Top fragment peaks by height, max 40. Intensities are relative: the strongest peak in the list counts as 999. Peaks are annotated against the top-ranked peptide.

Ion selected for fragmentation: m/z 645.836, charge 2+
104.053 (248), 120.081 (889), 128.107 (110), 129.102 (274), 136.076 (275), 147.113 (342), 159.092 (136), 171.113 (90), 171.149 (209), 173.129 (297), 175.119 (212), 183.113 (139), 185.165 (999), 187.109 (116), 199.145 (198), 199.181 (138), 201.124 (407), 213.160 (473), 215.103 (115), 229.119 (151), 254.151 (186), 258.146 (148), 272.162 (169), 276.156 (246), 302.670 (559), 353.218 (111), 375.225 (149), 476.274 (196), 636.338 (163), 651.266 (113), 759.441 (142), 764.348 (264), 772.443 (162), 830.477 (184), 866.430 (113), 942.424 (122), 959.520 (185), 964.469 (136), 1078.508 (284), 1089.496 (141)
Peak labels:
y1 147.113
y2 276.156
y5 651.266
y6 764.348
y8 964.469
y9 1078.508
b2 213.160
y1-H2O 129.102
y2-H2O 258.146
a2 185.165
imm(M) 104.053
Peptide matches:
  LVNSLLDEMEK - 99%
Modified residues: none; Molecular formula: C55H95N13O20S; Monoisotopic mass: 1289.6537 Da; Cleavages seen: 6 of 10; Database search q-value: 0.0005

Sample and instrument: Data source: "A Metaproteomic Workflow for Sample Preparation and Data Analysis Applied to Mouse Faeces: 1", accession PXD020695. Sample conditions: organism: mouse gut metagenome; material: faeces. Peptides were produced with trypsin as the protease. Fragmentation: HCD; instrument: Q Exactive HF.